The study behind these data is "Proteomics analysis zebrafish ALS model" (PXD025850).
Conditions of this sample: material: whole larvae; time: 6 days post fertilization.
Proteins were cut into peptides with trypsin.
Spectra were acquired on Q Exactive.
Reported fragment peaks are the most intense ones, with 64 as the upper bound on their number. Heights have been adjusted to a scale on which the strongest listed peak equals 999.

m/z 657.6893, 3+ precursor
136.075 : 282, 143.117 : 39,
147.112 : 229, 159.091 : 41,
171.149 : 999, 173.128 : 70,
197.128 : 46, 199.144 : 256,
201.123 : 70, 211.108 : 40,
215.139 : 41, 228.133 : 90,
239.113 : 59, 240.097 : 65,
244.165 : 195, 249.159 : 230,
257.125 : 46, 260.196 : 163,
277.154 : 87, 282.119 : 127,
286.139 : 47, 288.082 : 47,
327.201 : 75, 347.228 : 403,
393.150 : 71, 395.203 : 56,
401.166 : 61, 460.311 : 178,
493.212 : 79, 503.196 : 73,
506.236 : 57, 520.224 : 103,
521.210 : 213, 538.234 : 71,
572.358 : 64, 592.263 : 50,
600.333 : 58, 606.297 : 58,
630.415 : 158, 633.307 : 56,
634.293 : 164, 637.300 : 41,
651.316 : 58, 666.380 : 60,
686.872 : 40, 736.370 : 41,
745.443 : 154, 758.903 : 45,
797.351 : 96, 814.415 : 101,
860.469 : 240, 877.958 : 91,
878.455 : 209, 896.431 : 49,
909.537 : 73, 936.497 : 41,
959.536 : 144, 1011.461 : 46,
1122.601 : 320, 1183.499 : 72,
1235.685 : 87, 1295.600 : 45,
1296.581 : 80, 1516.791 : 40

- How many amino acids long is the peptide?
  It has 18 residues.

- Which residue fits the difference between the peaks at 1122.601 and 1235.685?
  Difference 113.084, in line with leucine or isoleucine (L/I) (residue mass 113.084).

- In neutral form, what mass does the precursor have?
  1970.046 Da, where the mass equals 3 times (m/z − 1.00728).

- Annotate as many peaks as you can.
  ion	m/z
y(1) +K	147.112
y(2) +L	260.196
y(3) +S	347.228
y(4) +I	460.311
y(6) +GL	630.415
y(7) +D	745.443
y(8) +D	860.469
y(9) +V	959.536
y(10) +Y	1122.601
y(11) +I	1235.685
y(12)^2 +H	686.872
y(14) +GS	1516.791
y(14)^2	758.903
y(17)^2 +VQQ	936.497
b(2) +VV	199.144
b(3) +Q	327.201
b(7)	736.370
y(15)-NH3^2	814.415
y(16)-H2O^2	877.958
y(16)-NH3^2	878.455
a(2)	171.149
int. IS-CO	173.128
int. IS	201.123
int. VQ	228.133
int. IY-CO	249.159
int. QQ	257.125
int. IY	277.154
int. GSH	282.119
int. DGL	286.139
int. DDG	288.082
int. GSHI	395.203
int. DDGL	401.166
Imm-Y	136.075

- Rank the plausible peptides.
  VVQQGSHIYVDDGLISLK (confidence 99%)

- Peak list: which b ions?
  b2, b3 and b7.

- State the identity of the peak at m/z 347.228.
  The peak at m/z 347.228 comes from y(3), that is, the last 3 residues (SLK), charge 1+.

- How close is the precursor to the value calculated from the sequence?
  The expected m/z is 657.6897, making the error -0.6 ppm.